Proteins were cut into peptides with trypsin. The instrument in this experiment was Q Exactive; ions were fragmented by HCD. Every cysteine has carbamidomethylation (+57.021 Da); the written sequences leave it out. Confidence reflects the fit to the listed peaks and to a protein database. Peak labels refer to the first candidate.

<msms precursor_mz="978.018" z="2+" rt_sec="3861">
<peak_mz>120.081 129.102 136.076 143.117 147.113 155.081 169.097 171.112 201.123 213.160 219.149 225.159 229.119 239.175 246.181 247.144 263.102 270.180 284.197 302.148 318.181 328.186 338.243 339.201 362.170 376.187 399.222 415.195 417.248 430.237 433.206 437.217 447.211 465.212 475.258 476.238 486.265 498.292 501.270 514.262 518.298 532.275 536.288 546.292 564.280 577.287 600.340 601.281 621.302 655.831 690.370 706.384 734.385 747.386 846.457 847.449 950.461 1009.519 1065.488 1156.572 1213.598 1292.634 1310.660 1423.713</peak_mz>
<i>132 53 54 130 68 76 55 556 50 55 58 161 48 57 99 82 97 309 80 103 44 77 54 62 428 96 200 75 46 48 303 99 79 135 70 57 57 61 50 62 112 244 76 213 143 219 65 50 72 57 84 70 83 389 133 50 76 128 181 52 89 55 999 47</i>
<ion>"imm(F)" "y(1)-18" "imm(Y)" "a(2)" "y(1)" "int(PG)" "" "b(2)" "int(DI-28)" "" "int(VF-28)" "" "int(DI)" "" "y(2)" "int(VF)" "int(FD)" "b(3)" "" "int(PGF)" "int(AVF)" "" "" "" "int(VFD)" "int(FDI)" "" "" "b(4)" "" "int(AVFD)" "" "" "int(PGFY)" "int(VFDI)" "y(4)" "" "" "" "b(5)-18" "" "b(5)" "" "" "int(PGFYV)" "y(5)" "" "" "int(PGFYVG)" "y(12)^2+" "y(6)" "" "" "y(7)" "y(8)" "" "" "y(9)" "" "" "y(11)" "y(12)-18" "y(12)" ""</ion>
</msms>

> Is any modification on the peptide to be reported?
Modifications to report: none.

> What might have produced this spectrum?
VAVFDIPGFYVGLTDDVK (confident)